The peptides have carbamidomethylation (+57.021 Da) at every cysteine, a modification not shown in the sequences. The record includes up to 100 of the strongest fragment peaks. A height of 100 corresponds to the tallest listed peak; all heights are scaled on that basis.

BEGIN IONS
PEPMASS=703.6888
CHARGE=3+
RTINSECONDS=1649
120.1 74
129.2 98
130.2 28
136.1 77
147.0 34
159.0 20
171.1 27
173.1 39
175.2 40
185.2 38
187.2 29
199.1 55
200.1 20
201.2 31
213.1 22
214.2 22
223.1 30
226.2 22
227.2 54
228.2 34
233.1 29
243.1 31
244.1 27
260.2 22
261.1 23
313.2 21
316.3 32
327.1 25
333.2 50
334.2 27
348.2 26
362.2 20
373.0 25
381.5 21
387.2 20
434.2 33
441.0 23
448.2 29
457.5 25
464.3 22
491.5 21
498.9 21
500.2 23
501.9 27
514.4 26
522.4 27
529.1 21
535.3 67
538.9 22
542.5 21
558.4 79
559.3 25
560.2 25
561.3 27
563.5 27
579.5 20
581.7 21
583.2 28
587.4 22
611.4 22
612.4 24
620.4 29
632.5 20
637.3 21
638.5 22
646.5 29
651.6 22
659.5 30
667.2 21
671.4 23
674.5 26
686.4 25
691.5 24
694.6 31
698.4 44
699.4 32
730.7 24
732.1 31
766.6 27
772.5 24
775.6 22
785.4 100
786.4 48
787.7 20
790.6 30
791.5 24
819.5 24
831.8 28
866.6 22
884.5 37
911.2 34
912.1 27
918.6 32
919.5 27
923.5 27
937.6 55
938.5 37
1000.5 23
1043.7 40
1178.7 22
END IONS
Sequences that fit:
1. ISDMINTKYPDTATPINSK [secure]
PTMs: none
Monoisotopic mass: 2108.0460 Da
Explained intensity: 19%
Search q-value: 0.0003
From protein: Flagellar P-ring protein (flgI, P57426)
Measured neutral mass: 2108.045 Da
Peak labels:
ion	m/z
y1-H2O	129.2
imm. Y	136.1
y1	147.0
a2	173.1
b2	201.2
b3	316.3
y3	348.2
y10++	522.4
y5	558.4
y5 M+1	559.3
y6	659.5
b6	674.5
y14++ or b7	775.6
y10	1043.7

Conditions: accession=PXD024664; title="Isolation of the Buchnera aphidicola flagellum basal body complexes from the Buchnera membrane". The origin of the sample is Buchnera aphidicola str. APS (Acyrthosiphon pisum). Experimental condition: strain: APS (symbiont of Acyrthosiphon pisum); material: Buchnera cells isolated from pea aphids; host: Acyrthosiphon pisum line LSR1, 4th instar. Proteolysis was carried out with trypsin. The instrument used was Orbitrap Fusion. Fragment tolerance: 0.5 m/z.